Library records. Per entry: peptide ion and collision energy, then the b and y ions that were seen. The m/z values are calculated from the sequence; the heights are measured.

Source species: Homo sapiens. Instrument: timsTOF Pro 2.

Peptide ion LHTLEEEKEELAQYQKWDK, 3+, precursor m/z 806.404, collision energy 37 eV
251.150[30.3] [b2]
262.140[28.3] [y2]
352.198[64.6] [b3]
448.219[24.2] [y3]
490.756[100.0] [b8++]
498.251[46.5] [y7++]
576.314[22.2] [y4]
594.325[45.5] [b5]
676.341[34.4] [b11++]
704.373[22.2] [y5]
711.859[46.5] [b12++]
723.367[22.2] [b6]
852.410[26.3] [b7]
867.436[10.1] [y6]
912.444[28.3] [y14++]
976.965[51.5] [y15++]
995.495[22.2] [y7]
1066.532[11.1] [y8]
1084.031[10.1] [y17++]
1308.658[45.5] [y10]

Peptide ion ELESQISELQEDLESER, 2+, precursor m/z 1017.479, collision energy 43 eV
304.162[31.6] [y2]
372.177[68.4] [b3]
391.194[77.6] [y3]
520.236[68.4] [y4]
587.267[46.0] [b5]
633.320[27.6] [y5]
700.351[34.2] [b6]
748.347[48.7] [y6]
787.383[15.8] [b7]
877.390[85.5] [y7]
916.426[27.6] [b8]
1005.448[90.8] [y8]
1029.510[100.0] [b9]
1118.532[17.1] [y9]
1157.568[54.0] [b10]
1247.575[76.3] [y10]
1286.611[50.0] [b11]
1334.607[60.5] [y11]
1447.691[73.7] [y12]
1514.722[38.2] [b13]
1575.750[38.2] [y13]

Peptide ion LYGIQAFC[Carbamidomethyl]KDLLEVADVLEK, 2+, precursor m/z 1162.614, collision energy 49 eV
277.155[100.0] [b2]
334.176[61.7] [b3]
488.308[28.4] [y4]
575.319[40.7] [b5]
603.335[12.3] [y5]
674.372[12.3] [y6]
773.440[13.6] [y7]
1015.567[38.3] [y9]
1243.678[14.8] [y11]
1309.661[13.6] [b11]
1371.773[38.3] [y12]
1422.745[30.9] [b12]
1531.804[12.3] [y13]
1551.788[62.9] [b13]

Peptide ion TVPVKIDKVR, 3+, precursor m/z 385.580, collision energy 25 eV
274.187[23.2] [y2]
379.748[53.5] [y6++]
402.282[50.0] [y3]
429.282[26.0] [y7++]
477.808[37.3] [y8++]
517.309[58.4] [y4]
527.343[30.3] [y9++]
630.393[35.9] [y5]
758.488[100.0] [y6]
857.557[7.0] [y7]

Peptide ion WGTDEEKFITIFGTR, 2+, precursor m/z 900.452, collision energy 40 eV
333.188[40.0] [y3]
480.257[64.6] [y4]
589.225[36.9] [b5]
593.341[70.8] [y5]
694.388[72.3] [y6]
718.268[35.4] [b6]
807.472[43.1] [y7]
846.363[36.9] [b7]
954.541[61.5] [y8]
993.431[100.0] [b8]
1082.636[40.0] [y9]
1106.515[84.6] [b9]
1207.563[18.5] [b10]
1211.678[15.4] [y10]
1320.647[72.3] [b11]

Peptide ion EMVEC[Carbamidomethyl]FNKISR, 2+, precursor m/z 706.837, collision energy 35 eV
261.090[51.1] [b2]
262.151[25.0] [y2]
360.159[39.8] [b3]
375.235[100.0] [y3]
489.201[90.9] [b4]
503.330[46.6] [y4]
617.373[58.0] [y5]
764.441[47.7] [y6]
796.300[11.4] [b6]
924.472[30.7] [y7]
1053.515[42.0] [y8]
1151.522[59.1] [b9]
1152.583[39.8] [y9]
1283.624[52.3] [y10]